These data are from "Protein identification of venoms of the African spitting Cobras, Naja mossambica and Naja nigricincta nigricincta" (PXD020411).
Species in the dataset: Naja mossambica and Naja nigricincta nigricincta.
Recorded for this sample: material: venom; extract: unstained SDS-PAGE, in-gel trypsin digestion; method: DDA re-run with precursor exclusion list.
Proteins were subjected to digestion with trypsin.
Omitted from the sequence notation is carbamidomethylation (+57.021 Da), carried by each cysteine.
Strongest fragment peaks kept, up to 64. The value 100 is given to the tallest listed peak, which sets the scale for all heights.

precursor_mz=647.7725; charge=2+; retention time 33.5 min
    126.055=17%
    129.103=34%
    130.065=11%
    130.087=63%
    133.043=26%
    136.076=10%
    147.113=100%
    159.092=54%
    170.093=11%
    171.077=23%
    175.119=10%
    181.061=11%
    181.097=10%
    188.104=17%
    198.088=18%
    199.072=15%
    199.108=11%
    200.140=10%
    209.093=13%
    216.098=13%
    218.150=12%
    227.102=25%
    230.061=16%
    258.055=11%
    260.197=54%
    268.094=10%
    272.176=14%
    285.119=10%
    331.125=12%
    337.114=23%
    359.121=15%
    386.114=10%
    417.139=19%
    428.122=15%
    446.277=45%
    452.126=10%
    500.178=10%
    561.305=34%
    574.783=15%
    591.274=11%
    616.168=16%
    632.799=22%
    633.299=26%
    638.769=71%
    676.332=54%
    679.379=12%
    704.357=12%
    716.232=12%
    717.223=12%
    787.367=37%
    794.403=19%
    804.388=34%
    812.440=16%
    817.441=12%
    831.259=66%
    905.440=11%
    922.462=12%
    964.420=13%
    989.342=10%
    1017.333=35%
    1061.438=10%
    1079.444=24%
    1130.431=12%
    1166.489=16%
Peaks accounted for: {"y1": 147.113, "y2": 260.197, "y3": 446.277, "y4": 561.305, "y5": 676.332, "y6": 804.388, "y7": 964.420, "y8": 1079.444, "y9": 1166.489, "b2": 216.098, "b3": 331.125, "y1-H2O": 129.103, "y1-NH3": 130.087, "y6-NH3": 787.367, "y8-H2O": 1061.438, "b2-H2O": 198.088, "b2-NH3": 199.072, "b6-H2O": 716.232, "b6-NH3": 717.223, "b7-H2O": 831.259, "b8-H2O": 1017.333, "b9-H2O": 1130.431, "a2": 188.104, "prec-H2O(2+)": 638.769, "internal QDD": 359.121, "internal DDW": 417.139, "imm C(cam)": 133.043, "imm W": 159.092}
Interpretation: QSN[+0.9840]CQDDWIK
Match probability: 75%
Alternatives: anything else, probability 25%
Neutral mass: 1293.530 Da